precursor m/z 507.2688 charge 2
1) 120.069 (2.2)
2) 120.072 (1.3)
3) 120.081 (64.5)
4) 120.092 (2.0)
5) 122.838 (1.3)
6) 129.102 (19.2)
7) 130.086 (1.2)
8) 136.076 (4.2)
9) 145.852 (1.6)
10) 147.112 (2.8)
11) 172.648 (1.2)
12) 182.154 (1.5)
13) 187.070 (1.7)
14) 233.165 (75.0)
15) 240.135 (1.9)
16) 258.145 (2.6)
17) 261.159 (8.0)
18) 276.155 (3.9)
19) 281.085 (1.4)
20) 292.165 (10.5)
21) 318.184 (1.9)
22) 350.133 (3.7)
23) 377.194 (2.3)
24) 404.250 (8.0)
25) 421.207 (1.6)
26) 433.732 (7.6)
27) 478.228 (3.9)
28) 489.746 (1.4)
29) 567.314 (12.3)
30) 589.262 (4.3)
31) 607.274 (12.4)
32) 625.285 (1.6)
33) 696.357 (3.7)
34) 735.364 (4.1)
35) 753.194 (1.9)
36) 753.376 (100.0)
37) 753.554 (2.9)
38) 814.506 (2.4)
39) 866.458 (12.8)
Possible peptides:
* FIGEYKEK	99%
Mass error: +0.1 ppm
Explained intensity: 90%
Bonds covered: 7 of 7
Observed mass: 1012.523 Da
Fragment ions:
120.08 → imm F
129.10 → y(1)-H2O
130.09 → y(1)-NH3
136.08 → imm Y
147.11 → y(1)
187.07 → internal-GE
233.17 → a(2)
258.15 → y(2)-H2O
261.16 → b(2)
276.16 → y(2)
292.17 → internal-YK
318.18 → b(3)
350.13 → internal-GEY
377.19 → y(6)++
404.25 → y(3)
421.21 → internal-EYK
433.73 → y(7)++
478.23 → internal-GEYK
567.31 → y(4)
696.36 → y(5)
735.36 → y(6)-H2O
753.38 → y(6)
866.46 → y(7)

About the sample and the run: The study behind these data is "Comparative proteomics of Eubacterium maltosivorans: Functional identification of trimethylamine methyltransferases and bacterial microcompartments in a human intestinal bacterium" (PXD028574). The sample was taken from Eubacterium maltosivorans. The sample: material: cells; medium: basal medium with 2.5 g/L peptone and 2.5 g/L yeast extract; treatment: betaine; dose: 20 mM; time: late exponential phase. Enzyme used for proteolysis: trypsin. Note that the data were acquired on Orbitrap Exploris 480 with HCD fragmentation.